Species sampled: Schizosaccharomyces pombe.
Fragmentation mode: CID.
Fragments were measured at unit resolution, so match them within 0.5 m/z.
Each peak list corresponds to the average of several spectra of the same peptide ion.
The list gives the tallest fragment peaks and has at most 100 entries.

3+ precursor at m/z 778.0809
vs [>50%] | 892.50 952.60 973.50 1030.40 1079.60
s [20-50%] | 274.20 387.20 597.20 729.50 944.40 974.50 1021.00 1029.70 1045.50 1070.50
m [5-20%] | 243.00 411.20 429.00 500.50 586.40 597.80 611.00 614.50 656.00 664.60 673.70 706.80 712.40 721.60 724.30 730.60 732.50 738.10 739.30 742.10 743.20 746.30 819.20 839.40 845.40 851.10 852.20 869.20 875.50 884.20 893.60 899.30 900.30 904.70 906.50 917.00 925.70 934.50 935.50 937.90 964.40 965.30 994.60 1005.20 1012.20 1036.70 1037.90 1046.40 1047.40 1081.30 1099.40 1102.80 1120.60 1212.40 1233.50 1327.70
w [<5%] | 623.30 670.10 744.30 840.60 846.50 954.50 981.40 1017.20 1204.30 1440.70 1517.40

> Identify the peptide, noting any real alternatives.
IESVPETLTELDLYDNLIVR
Match probability: 0.99

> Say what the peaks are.
b17++ at 973.50, b19++ at 1079.60, b18++ at 1030.40, y16++ at 952.60, y7 at 892.50, y6 at 729.50, y2 at 274.20, y18++ at 1045.50, b18-H2O++ at 1021.00, b19-H2O++ at 1070.50, y3 at 387.20, y12++ at 732.50, b12 at 1327.70, y5 at 614.50, y9 at 1120.60, b17-H2O++ at 964.40, b15-H2O++ at 851.10, b4-H2O at 411.20, y4 at 500.50, y7 M+1 at 893.60, b12++ at 664.60, y14++ at 839.40, y6 M+1 at 730.60, y7-NH3 at 875.50, b16++ at 917.00, y18-H2O++ at 1036.70, b11-H2O++ at 597.80, b2 at 243.00, b13 at 1440.70

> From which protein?
Protein phosphatase 1 regulatory subunit SDS22 (sds22, P22194), residues 77 to 96.

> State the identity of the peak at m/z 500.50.
You are looking at y4 at m/z 500.50, which corresponds to the last 4 residues (LIVR), charge 1+.